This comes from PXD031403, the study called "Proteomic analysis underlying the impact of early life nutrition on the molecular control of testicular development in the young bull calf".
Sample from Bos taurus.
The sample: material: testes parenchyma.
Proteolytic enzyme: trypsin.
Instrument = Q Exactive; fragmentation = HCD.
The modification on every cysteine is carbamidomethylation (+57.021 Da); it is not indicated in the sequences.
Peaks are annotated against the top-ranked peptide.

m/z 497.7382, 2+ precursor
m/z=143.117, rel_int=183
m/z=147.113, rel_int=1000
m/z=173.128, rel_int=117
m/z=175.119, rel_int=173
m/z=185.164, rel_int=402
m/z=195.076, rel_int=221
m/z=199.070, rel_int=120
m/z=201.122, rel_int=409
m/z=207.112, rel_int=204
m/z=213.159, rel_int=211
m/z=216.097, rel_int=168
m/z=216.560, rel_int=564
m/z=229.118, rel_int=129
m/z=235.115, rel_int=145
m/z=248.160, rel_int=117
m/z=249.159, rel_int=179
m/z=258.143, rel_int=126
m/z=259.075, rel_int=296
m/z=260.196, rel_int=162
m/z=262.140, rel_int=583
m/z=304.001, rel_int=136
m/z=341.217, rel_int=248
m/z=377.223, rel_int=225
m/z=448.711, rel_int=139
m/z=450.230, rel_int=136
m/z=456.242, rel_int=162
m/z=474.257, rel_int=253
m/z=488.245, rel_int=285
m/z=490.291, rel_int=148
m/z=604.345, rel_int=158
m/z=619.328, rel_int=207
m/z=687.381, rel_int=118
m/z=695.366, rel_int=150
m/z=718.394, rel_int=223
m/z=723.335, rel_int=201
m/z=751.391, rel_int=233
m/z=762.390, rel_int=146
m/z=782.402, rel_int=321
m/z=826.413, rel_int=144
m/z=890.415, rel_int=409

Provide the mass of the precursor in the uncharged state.
Take the m/z, subtract 1.00728, multiply what remains by 2, and you get 993.462 Da.

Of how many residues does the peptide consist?
It contains 8 residues.

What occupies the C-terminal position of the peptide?
Lysine, i.e. K.

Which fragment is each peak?
ion	m/z
y1+ +K	147.113
y3+ +MV	377.223
y5+ +NI	604.345
y6+ +M[+15.9949]	751.391
y6-CH4SO+	687.381
a2+	216.097

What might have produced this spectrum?
NEM[+15.9949]NIMVK
Reliability: very strong